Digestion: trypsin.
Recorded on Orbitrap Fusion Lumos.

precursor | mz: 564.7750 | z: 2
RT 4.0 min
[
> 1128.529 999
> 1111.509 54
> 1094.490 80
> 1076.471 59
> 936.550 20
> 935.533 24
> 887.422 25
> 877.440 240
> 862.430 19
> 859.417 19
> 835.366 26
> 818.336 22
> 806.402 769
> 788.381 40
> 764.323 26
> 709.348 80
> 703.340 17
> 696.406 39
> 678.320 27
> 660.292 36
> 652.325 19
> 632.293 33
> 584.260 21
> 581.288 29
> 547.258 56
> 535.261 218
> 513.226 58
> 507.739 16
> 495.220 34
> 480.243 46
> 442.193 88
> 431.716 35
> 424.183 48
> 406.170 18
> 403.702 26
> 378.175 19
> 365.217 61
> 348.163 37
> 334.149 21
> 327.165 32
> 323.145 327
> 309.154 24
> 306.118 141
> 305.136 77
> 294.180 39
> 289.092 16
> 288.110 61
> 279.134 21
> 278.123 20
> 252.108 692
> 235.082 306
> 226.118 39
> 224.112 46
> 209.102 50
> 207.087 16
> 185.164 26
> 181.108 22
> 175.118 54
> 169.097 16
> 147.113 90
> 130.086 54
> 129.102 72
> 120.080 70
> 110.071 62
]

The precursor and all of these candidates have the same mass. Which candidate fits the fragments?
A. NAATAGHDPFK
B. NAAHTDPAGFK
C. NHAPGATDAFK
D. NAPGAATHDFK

Candidate C: NHAPGATDAFK.

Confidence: very strong, 99%
Matched peaks: y1 at 147.11, y2 at 294.18, y3 at 365.22, y4 at 480.24, y5 at 581.29, y6 at 652.33, y7 at 709.35, y8 at 806.40, y8^2 at 403.70, y9 at 877.44, b2 at 252.11, b3 at 323.15, b8 at 764.32, b9 at 835.37, y1-18 at 129.10, y1-17 at 130.09, b2-17 at 235.08, b3-18 at 305.14, b3-17 at 306.12, b9-17 at 818.34, a2 at 224.11, AP internal at 169.10, HA-28 internal at 181.11, HA internal at 209.10, APG internal at 226.12, PGAT internal at 327.17, PGATD internal at 442.19, PGATDA internal at 513.23, immonium H at 110.07, immonium F at 120.08